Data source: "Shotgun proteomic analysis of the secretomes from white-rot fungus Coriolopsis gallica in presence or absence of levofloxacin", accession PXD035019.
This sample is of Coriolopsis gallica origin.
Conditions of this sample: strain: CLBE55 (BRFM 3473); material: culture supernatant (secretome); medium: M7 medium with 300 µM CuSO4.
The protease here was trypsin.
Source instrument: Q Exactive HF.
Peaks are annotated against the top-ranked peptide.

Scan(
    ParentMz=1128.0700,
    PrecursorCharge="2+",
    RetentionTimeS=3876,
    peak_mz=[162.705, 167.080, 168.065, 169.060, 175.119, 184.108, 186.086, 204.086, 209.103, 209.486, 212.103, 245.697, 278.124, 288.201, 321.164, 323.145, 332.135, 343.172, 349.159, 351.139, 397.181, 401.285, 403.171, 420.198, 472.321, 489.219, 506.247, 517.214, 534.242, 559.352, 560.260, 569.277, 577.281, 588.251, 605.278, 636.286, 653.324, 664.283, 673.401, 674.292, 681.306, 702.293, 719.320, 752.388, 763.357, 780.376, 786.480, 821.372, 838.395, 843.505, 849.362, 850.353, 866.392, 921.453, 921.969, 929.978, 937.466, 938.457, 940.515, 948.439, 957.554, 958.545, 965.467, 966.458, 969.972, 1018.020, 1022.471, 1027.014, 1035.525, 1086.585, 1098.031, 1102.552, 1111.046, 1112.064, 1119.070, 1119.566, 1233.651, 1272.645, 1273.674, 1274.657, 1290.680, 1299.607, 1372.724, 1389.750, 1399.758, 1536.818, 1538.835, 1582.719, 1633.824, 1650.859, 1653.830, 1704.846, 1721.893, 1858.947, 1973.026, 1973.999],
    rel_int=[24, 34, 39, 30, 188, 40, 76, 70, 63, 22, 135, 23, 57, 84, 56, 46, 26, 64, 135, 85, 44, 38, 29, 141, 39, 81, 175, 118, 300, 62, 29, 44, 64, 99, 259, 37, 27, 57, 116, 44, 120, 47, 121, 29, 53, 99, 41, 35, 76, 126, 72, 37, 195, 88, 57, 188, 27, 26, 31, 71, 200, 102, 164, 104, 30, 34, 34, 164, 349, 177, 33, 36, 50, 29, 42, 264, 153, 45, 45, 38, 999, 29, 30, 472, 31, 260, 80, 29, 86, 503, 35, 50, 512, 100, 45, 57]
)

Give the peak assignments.
169.060 b2-NH3, 175.119 y1, 184.108 internal NP-CO, 186.086 b2, 209.103 internal HA, 212.103 internal NP, 288.201 y2, 323.145 internal NHA, 349.159 internal PNH, 397.181 b4, 401.285 y3, 420.198 internal PNHA, 472.321 y4, 506.247 a5, 517.214 b5-NH3, 534.242 b5, 559.352 y5, 577.281 a6, 588.251 b6-NH3, 605.278 b6, 673.401 y6, 681.306 internal PNHANF, 702.293 b7-NH3, 719.320 b7, 786.480 y7, 838.395 a8, 843.505 y8, 849.362 b8-NH3, 850.353 b8-NH3 iso1, 866.392 b8, 921.453 y17-NH3++, 921.969 y17-NH3++ iso1, 929.978 y17++, 937.466 a9, 938.457 a9 iso1, 940.515 y9-NH3, 948.439 b9-NH3, 957.554 y9, 958.545 y9 iso1, 965.467 b9, 966.458 b9 iso1, 1022.471 b10, 1027.014 y19-NH3++, 1035.525 y19++, 1086.585 y10, 1119.070 prec-H2O++, 1119.566 prec-NH3++, 1233.651 y11, 1272.645 y12-H2O, 1273.674 y12-NH3, 1274.657 y12-NH3 iso1, 1290.680 y12, 1372.724 y13-NH3, 1389.750 y13, 1536.818 y14, 1582.719 b15, 1633.824 y15-NH3, 1650.859 y15, 1704.846 y16-NH3, 1721.893 y16, 1858.947 y17, 1973.026 y18, 1973.999 y18 iso1

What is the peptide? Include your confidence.
#1 ANPNHANFVGFENGINSAILR | 0.99

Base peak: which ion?
m/z 1290.680 is assigned as y12, that is, the last 12 residues (GFENGINSAILR), charge 1+.